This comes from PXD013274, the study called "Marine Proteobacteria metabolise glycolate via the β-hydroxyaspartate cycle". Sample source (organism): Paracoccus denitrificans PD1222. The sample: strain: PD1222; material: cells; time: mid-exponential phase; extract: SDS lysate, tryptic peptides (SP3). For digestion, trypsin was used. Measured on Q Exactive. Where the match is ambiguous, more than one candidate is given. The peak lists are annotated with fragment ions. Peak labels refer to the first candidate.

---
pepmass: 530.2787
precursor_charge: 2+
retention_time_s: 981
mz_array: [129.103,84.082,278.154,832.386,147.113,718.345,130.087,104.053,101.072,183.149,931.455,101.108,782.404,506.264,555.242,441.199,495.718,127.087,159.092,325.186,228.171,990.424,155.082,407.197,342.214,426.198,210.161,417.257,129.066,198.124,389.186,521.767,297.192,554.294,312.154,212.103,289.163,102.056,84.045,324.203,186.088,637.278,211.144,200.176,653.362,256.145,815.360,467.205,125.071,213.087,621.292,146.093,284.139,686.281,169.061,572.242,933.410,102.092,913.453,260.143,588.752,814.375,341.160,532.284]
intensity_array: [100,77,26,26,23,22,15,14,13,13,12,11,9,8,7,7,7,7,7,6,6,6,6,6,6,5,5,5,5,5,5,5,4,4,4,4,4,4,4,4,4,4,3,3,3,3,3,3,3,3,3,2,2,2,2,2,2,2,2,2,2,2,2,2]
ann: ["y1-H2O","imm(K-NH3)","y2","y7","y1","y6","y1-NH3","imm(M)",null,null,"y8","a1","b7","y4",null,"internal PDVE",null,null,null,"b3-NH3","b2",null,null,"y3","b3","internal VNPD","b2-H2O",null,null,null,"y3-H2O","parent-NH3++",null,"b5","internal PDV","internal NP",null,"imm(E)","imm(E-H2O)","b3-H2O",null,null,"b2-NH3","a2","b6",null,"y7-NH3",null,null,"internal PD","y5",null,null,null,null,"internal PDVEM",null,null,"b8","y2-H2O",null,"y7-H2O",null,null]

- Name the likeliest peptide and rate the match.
  KVNPDVEMK (99%)
Apparently also in the isolation window: AGQGPWGGGGDDDKGGR (3+, m/z 529.57): 129.07 (b2); 289.16 (y3); 417.26 (y4); 532.28 (y5); 990.42 (y11)